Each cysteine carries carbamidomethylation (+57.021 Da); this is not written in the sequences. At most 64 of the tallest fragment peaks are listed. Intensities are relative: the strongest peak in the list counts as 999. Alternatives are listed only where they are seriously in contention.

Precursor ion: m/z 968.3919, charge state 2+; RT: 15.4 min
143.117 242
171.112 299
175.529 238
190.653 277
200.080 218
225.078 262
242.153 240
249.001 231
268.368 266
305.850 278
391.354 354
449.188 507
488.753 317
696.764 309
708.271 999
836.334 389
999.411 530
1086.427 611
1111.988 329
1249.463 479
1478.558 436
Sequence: GIASENDYSYQGSDGGCR [probable]
Modified residues: only the fixed ones
Share of listed intensity explained: 54%
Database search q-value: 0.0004
Order not fixed by the main ion series: G1-I2, S4-E5, N6-Y8, G12-D14, G15-R18
Ions assigned: 708.271 y7, 1086.427 y10, 999.411 y9, 449.188 y4, 1478.558 y13, 836.334 y8, 171.112 b2, 143.117 a2, 242.153 b3

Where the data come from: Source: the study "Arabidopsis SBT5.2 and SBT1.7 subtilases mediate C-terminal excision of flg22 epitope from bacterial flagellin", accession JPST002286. The study sought Arabidopsis apoplastic proteases that cleave bacterial flagellin at the C-terminus of the flg22 epitope. Proteins secreted into submerged culture medium were separated by native two-dimensional electrophoresis, active gel pieces were found with a fluorescence-quenching substrate and identified by in-gel digestion proteomics. Flagellin digests made with medium from wild-type and subtilase mutant plants were compared, and the leaf apoplast proteome was compared with the submerged culture medium proteome. Conditions of this sample: organism: Arabidopsis thaliana; strain: Columbia; material: native 2D gel piece of submerged culture medium; genotype: wild type; medium: B5 liquid medium with 1% sucrose; extract: in-gel Lys-C/trypsin digest. Enzyme used for proteolysis: trypsin. Which instrument and fragmentation? Q Exactive and HCD.